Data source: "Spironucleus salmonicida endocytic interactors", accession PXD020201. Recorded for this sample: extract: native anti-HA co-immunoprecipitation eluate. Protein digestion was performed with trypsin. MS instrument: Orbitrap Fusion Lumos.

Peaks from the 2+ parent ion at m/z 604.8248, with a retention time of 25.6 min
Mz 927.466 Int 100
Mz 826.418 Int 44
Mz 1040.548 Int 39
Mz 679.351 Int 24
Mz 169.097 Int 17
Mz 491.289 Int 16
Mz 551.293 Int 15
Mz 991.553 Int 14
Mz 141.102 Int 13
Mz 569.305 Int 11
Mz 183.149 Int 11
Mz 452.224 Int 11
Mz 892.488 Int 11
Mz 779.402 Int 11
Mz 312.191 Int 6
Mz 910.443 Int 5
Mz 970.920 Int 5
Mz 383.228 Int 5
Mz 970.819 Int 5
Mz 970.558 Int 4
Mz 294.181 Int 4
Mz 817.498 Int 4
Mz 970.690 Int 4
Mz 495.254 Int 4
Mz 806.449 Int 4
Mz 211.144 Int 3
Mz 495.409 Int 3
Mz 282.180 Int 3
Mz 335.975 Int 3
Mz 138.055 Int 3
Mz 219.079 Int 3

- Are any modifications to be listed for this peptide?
  No modification to report.

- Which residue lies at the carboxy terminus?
  Arginine, R.

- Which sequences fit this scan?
  APITFQVYNR
Confidence: near certain
Lower-ranked matches: none

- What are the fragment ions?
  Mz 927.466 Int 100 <y7+>
Mz 826.418 Int 44 <y6+>
Mz 1040.548 Int 39 <y8+>
Mz 679.351 Int 24 <y5+>
Mz 169.097 Int 17 <b2+>
Mz 491.289 Int 16 <?>
Mz 551.293 Int 15 <y4+>
Mz 991.553 Int 14 <?>
Mz 141.102 Int 13 <a2+>
Mz 569.305 Int 11 <y9++>
Mz 183.149 Int 11 <internal-PI-CO>
Mz 452.224 Int 11 <y3+>
Mz 892.488 Int 11 <?>
Mz 779.402 Int 11 <?>
Mz 312.191 Int 6 <internal-PIT>
Mz 910.443 Int 5 <y7-NH3+>
Mz 970.920 Int 5 <?>
Mz 383.228 Int 5 <b4+>
Mz 970.819 Int 5 <?>
Mz 970.558 Int 4 <?>
Mz 294.181 Int 4 <internal-PIT-H2O>
Mz 817.498 Int 4 <?>
Mz 970.690 Int 4 <?>
Mz 495.254 Int 4 <?>
Mz 806.449 Int 4 <?>
Mz 211.144 Int 3 <internal-PI>
Mz 495.409 Int 3 <?>
Mz 282.180 Int 3 <b3+>
Mz 335.975 Int 3 <?>
Mz 138.055 Int 3 <?>
Mz 219.079 Int 3 <?>